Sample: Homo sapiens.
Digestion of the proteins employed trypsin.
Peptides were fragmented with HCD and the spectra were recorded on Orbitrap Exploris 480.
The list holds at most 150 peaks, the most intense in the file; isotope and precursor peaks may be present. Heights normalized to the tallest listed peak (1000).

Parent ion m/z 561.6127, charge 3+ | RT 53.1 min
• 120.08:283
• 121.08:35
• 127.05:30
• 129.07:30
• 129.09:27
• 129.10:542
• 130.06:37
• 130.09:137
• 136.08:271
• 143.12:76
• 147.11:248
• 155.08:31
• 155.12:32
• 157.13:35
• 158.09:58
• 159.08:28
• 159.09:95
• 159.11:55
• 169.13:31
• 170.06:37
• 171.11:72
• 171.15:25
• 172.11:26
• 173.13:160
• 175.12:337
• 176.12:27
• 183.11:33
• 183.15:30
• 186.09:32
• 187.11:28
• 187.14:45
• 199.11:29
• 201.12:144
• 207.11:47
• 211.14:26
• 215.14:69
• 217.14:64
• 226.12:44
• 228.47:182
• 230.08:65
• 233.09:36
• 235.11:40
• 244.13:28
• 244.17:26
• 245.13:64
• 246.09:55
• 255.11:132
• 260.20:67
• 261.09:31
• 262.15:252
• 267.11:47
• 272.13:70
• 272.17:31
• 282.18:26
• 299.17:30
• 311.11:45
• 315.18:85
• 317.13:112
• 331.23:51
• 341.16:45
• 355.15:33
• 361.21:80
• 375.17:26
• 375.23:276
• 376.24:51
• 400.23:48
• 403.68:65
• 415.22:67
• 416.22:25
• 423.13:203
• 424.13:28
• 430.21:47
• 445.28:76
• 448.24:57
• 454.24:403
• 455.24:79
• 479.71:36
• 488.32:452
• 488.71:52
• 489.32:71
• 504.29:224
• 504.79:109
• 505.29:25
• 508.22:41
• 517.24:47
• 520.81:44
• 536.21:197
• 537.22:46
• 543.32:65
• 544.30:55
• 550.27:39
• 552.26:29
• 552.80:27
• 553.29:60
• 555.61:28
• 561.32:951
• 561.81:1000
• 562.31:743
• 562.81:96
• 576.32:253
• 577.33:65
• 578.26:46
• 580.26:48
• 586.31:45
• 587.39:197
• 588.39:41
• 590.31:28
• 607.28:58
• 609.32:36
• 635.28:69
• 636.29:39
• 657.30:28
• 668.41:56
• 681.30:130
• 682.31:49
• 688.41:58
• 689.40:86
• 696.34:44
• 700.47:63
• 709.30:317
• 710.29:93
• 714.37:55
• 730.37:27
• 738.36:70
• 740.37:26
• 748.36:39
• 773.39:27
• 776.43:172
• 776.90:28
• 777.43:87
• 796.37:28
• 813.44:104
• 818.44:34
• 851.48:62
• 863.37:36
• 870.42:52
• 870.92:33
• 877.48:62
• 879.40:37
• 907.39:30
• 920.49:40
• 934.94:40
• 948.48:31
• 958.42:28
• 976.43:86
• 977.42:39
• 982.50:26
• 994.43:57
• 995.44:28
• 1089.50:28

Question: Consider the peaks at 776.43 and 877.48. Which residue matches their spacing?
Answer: The step is 101.05; threonine (T) has residue mass 101.05 and matches it.

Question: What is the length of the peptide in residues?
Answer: 14 residues in total.

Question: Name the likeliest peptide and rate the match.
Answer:
1. MYREEPTSIMNAIK - confident

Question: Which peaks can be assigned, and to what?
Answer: 147.11 is y1, 260.20 is y2, 331.23 is y3, 445.28 is y4, 576.32 is y5, 689.40 is y6, 776.43 is y7, 877.48 is y8, 709.30 is b5, 355.15 is b5 2+, 403.68 is b6 2+, 907.39 is b7, 994.43 is b8, 129.10 is y1-H2O, 130.09 is y1-NH3, 488.71 is b8-H2O 2+, 1089.50 is b9-H2O, 267.11 is a2, 681.30 is a5, 879.40 is a7, 555.61 is precursor-H2O 3+, 299.17 is int NAI, 317.13 is int MNA, 430.21 is int IMNA, 578.26 is int YREE, 136.08 is imm Y, 995.44 is b8 M+1

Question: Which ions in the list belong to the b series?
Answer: b5, b6, b7 and b8.

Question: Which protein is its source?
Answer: PWWP domain-containing protein 2A (PWWP2A, Q96N64), residues 301 to 314.

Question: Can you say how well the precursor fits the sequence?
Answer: Theoretical m/z = 561.6129, thus error = -0.3 ppm.

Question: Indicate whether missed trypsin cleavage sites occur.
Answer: The peptide has 1, after R3.